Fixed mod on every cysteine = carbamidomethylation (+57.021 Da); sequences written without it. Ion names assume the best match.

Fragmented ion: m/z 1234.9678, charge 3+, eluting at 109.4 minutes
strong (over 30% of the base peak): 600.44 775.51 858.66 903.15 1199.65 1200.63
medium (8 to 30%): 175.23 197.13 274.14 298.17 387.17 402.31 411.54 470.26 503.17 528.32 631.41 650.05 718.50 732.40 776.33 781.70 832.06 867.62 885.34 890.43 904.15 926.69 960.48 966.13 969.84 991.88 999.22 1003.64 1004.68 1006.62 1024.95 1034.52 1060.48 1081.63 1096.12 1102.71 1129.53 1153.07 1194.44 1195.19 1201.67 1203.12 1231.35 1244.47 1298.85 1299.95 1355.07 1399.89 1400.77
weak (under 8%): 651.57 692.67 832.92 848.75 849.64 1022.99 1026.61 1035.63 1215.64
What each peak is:
1199.65,y11+
1200.63,y11+ iso1
775.51,y7+
903.15,b17++
858.66,b16-H2O++
600.44,y11++
1034.52,b9+
503.17,y4+
867.62,b16++
832.06,b15++
175.23,y1+
1298.85,y12+
781.70,b14++
1003.64,y9+
890.43,y8+
1399.89,y13+
1102.71,y10+
274.14,y2+
776.33,y7+ iso1
631.41,y5+
1400.77,y13+ iso1
1096.12,b21++
650.05,y12++
718.50,y6+
402.31,y3+
1203.12,b23++
1299.95,y12+ iso1
1035.63,b9+ iso1
Possible peptides:
1) DGADLFCRVPISMVTAALSGEITVPVIDGSQTQVR | 0.99
Modifications: only the fixed ones
Molecular formula: C159H264N44O53S2
Calculated monoisotopic mass: 3701.8757 Da
Precursor mass error: +1.6 ppm
Share of listed intensity explained: 60%
Bond coverage: 19 of 34
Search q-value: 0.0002
Source protein: Chaperone protein DnaJ (dnaJ, A9W6R8)
Residues: 269-303
Species: Methylorubrum extorquens
Observed mass: 3701.882 Da

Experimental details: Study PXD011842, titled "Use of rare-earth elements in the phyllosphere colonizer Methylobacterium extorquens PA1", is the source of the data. Organism(s): Methylorubrum extorquens PA1. The sample: strain: PA1; material: bacterial cells. Digested with trypsin. The peptide ions were fragmented by HCD; the mass spectrometer was Orbitrap Fusion. Expect fragment mass errors of up to 0.5 m/z.